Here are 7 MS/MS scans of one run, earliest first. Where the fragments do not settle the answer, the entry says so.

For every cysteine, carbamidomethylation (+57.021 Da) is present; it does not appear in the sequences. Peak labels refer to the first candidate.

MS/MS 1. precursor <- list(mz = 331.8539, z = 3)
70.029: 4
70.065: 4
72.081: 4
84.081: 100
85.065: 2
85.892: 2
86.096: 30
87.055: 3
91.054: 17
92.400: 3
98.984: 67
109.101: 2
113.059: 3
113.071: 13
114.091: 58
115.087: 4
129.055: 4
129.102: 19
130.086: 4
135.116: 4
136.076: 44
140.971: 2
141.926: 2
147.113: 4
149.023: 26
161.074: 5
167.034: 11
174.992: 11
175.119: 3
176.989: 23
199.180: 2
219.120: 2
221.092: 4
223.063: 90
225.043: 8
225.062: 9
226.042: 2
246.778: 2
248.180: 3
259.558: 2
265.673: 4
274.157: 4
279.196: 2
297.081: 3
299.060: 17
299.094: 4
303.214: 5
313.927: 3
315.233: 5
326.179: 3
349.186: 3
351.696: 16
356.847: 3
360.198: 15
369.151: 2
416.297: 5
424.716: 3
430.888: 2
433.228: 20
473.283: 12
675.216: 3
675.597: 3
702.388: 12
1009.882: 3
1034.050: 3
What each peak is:
147.113: y1 +K
303.214: y2 +R
416.297: y3 +L
265.673: y4^2 +N
702.388: y6 +GD
351.696: y6^2
433.228: y7^2 +Y
349.186: b3 +KYG
129.102: y1-H2O
130.086: y1-NH3
424.716: y7-NH3^2
274.157: b2-H2O
326.179: parent-NH3^3
84.081: immonium K-NH3
86.096: immonium L/I
87.055: immonium N
136.076: immonium Y
Putative peptide: KYGDNLRK
Confidence: almost certain
Also possible: n/a
Modifications: none; Monoisotopic mass: 992.5403 Da

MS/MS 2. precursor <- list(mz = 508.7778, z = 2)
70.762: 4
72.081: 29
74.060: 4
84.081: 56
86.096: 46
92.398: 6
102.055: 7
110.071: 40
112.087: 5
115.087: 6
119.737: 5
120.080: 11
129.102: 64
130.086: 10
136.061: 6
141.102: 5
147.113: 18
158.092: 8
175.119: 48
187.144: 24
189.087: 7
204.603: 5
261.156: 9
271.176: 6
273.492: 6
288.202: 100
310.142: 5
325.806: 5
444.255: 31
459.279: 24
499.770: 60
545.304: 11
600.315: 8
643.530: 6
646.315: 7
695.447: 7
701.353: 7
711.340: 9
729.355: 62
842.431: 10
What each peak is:
175.119: y1 +R
288.202: y2 +L
545.304: y4 +QE
444.255: y7^2 +SVR
600.315: b5
729.355: b6 +E
842.431: b7 +L
158.092: y1-NH3
271.176: y2-NH3
711.340: b6-H2O
102.055: a1
189.087: a2
701.353: a6
499.770: parent-H2O^2
72.081: immonium V
86.096: immonium L/I
112.087: immonium R-NH3
Putative peptide: ESVRQELR
Confidence: more likely than not
Also possible: n/a

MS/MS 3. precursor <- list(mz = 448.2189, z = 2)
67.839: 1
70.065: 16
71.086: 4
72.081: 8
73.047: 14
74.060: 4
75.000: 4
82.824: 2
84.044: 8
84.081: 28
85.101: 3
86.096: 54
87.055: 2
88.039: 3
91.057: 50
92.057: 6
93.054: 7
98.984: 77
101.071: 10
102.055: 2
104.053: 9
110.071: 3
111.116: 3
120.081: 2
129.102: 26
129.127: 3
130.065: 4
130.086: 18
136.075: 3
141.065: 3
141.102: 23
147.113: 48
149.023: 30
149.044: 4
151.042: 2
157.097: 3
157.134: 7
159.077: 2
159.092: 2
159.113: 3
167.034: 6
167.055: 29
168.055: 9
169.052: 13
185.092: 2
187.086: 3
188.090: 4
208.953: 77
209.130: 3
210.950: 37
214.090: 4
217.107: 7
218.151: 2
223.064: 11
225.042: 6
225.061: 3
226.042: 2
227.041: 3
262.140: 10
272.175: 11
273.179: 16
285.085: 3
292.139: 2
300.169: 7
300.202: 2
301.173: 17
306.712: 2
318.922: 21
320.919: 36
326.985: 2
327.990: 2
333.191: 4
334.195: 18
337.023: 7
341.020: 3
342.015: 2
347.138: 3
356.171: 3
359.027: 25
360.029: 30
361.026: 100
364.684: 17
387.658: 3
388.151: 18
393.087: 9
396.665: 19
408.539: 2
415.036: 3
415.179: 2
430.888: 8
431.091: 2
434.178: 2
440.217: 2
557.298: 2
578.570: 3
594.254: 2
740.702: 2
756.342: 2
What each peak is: nothing assigned
Putative peptide: no peptide assigned

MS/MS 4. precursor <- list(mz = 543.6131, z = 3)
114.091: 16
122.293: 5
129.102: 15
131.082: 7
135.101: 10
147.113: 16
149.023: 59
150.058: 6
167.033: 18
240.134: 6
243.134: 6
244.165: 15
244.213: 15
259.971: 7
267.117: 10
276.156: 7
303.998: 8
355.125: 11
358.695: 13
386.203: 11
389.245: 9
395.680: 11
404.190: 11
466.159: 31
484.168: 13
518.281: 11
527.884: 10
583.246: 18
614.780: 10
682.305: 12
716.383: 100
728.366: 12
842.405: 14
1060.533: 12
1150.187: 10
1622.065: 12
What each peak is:
147.113: y1 +K
276.156: y2 +E
518.281: y4 +LE
716.383: y6 +PT
358.695: y6^2
728.366: b7
842.405: b8 +N
129.102: y1-H2O
Putative peptide: KANQGTQNAPTLEEK
Confidence: highly likely
Also possible: n/a
Modifications: none; Monoisotopic mass: 1627.8166 Da; Protein: Plasminogen-binding protein PgbA (pgbA, O25249)

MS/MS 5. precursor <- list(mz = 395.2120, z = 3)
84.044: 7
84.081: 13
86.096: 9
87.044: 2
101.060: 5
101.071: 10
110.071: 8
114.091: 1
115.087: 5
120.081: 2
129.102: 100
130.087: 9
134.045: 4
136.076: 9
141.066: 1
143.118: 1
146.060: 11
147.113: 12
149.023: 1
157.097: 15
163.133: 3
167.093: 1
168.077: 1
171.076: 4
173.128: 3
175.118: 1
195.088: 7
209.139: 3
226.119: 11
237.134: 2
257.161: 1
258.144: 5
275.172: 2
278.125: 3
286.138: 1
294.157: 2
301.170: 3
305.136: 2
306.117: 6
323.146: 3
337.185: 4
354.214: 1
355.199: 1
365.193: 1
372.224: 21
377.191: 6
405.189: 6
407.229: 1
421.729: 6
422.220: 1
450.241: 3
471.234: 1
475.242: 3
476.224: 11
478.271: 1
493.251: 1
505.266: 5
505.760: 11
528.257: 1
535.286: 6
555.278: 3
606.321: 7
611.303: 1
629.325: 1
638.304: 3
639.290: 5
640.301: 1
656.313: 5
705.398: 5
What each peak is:
147.113: y1 +K
275.172: y2 +Q
372.224: y3 +P
535.286: y4 +Y
606.321: y5 +A
705.398: y6 +V
421.729: y7^2 +H
450.241: y8^2 +G
157.097: b2 +GV
130.087: y1-NH3
258.144: y2-NH3
354.214: y3-H2O
355.199: y3-NH3
505.760: y9-NH3^2
129.102: a2
257.161: a3
167.093: internal GH-CO
195.088: internal GH
209.139: internal HV-CO
226.119: internal PQ
237.134: internal HV
294.157: internal GHV
323.146: internal QGH
365.193: internal GHVA
471.234: internal HVAY
84.044: immonium Q-NH3
84.081: immonium K-NH3
101.071: immonium Q
110.071: immonium H
136.076: immonium Y
Putative peptide: GVQGHVAYPQK
Confidence: almost certain
Also possible: n/a
Modifications: none; Monoisotopic mass: 1182.6146 Da; Protein: Succinyl-diaminopimelate desuccinylase (dapE, O25002)

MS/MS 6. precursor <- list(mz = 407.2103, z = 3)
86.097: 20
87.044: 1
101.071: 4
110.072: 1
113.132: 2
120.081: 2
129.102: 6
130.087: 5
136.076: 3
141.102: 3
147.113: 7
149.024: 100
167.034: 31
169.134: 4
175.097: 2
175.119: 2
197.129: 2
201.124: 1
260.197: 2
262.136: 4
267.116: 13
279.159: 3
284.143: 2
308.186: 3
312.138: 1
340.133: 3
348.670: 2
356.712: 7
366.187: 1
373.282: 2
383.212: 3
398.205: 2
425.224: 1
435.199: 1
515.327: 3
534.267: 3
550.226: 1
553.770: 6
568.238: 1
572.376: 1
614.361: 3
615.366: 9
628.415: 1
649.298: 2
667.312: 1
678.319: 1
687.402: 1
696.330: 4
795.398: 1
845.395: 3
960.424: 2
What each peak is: nothing assigned
Putative peptide: unknown

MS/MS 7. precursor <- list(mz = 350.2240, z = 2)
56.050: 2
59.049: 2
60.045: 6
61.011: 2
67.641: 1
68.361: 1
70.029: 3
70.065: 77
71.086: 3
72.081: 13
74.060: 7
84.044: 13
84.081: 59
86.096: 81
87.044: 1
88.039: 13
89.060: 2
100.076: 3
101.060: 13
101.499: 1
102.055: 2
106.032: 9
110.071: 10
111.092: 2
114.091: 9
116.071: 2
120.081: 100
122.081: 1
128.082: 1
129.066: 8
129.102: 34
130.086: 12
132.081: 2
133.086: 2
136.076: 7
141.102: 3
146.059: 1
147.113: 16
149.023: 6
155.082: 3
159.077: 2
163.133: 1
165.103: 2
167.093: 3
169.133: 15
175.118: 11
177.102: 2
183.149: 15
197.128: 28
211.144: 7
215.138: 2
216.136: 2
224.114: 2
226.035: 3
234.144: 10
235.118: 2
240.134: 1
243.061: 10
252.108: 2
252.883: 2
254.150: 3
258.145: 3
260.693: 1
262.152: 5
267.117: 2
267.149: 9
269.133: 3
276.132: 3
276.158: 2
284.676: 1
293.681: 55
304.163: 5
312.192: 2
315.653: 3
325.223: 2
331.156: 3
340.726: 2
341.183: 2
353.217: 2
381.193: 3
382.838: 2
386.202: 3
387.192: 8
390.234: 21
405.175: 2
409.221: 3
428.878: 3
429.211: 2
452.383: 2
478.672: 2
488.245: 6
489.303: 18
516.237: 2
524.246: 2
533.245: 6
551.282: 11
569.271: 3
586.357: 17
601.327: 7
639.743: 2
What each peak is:
147.113: y1 +K
234.144: y2 +S
390.234: y4 +GV
489.303: y5 +V
586.357: y6 +P
293.681: y6^2
211.144: b2 +LP
129.102: y1-H2O
130.086: y1-NH3
216.136: y2-H2O
284.676: y6-H2O^2
183.149: a2
254.150: internal PVG
353.217: internal PVGV
60.045: immonium S
70.065: immonium P
72.081: immonium V
84.081: immonium K-NH3
86.096: immonium L/I
Putative peptide: LPVGVSK
Confidence: more likely than not
Also possible: n/a

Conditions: Sample conditions: organism: Helicobacter pylori. For digestion, trypsin was used.